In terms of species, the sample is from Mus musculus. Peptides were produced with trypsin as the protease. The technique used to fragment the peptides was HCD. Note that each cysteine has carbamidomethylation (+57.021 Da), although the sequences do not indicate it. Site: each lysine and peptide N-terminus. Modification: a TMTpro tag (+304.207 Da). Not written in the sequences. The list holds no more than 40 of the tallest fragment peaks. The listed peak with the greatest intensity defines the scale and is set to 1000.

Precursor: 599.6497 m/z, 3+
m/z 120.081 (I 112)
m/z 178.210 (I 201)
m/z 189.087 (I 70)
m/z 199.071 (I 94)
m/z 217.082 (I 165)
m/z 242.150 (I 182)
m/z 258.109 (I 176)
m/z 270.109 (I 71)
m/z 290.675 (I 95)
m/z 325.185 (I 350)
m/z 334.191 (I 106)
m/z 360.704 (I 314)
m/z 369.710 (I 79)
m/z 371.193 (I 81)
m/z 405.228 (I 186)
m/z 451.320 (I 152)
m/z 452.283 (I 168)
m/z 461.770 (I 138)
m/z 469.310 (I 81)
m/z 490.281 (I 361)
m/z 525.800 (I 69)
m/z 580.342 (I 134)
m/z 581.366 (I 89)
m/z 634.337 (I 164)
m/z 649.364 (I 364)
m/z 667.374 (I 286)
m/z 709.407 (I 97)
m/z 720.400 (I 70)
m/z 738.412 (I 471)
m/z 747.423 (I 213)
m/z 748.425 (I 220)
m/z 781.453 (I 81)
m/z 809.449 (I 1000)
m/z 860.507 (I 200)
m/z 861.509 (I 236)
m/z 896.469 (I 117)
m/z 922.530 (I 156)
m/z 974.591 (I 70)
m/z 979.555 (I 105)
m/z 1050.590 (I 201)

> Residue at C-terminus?
The residue is alanine (A).

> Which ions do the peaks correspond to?
452.283 b1; 580.342 b2; 667.374 b3; 738.412 b4; 809.449 b5; 922.530 b6; 979.555 b7; 1050.590 b8; 649.364 b3-18; 720.400 b4-18; 781.453 a5; 189.087 int(SE-28); 199.071 int(SE-18); 217.082 int(SE); 242.150 int(LQ); 258.109 int(QE); 371.193 int(LQE); 120.081 imm(F)

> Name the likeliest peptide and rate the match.
FQSAAIGALQEASEA
How sure: secure

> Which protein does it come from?
Histone H3.3 (H3-3a, P84244), residues 85 to 99 (shared; other genes: 2).

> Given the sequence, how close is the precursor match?
Computed m/z 599.6498, giving -0.2 ppm error.

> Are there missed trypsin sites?
Zero missed sites.